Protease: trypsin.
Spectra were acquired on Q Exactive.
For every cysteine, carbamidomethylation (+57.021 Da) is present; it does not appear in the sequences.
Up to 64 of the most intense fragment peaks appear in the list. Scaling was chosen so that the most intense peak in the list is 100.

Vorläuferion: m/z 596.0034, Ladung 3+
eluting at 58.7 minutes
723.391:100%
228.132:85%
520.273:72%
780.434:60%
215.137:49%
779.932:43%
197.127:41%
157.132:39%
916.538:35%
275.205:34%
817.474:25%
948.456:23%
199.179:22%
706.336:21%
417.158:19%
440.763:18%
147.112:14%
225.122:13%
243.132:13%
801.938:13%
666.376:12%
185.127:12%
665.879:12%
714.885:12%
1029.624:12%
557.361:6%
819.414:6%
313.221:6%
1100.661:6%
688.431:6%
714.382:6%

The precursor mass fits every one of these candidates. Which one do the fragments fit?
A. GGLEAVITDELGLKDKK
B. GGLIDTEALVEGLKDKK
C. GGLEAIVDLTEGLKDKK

It is B, GGLIDTEALVEGLKDKK. Matched ions (b and y): 5 for A, 11 for B and 6 for C.

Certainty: 0.99
Marked peaks:
y1	147.112
int(AL-CO)	157.132
int(AL)	185.127
b3	228.132
y2	275.205
int(DTEA)	417.158
y12(2+)	665.879
y12(2+) 13C	666.376
y6	688.431
y13-H2O(2+)	714.382
y13-NH3(2+)	714.885
y13(2+)	723.391
y14(2+)	779.932
y14(2+) 13C	780.434
y7	817.474
y8	916.538
y9	1029.624
y10	1100.661